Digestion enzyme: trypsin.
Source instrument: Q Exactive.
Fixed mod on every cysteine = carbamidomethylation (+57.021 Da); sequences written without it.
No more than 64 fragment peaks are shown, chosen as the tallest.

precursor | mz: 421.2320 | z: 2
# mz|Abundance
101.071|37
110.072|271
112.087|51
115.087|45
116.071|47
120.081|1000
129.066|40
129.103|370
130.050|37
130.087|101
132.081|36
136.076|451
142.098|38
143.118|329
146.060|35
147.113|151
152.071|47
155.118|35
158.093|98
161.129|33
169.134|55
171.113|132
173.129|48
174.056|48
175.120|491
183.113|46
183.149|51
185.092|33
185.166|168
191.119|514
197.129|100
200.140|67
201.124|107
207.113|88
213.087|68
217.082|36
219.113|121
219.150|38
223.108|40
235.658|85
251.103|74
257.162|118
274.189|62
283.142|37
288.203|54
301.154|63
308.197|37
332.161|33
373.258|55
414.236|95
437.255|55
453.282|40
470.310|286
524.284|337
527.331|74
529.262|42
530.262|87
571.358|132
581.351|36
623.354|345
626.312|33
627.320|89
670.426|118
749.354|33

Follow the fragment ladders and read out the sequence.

For precursor m/z 421.2320 and charge 2+: neutral mass 840.449 Da.

Stepping through the y ions from the C-terminus, beginning from water plus a proton (19.018):
y1 175.120: +156.102 = R
y2 274.189: +99.069 = V
y3 437.255: +163.066 = Y
y4 524.284: +87.029 = S
y5 623.354: +99.070 = V
Step from the final y ion to the whole peptide (MH+): 218.10 = possibly A + F

Sequence with mass gaps: [218.10]VSYVR.

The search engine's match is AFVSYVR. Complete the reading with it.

Gap 218.10 -> AF (218.106)
The whole peptide comes to 840.449 Da, against 840.449 measured.

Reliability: near certain
Peak identities:
120.081,imm. F
191.119,a2
175.120,y1
136.076,imm. Y
623.354,y5
524.284,y4
219.113,b2
257.162,y2-17
158.093,y1-17
251.103,internal SY
274.189,y2
437.255,y3
112.087,imm. R-17
223.108,internal SY-28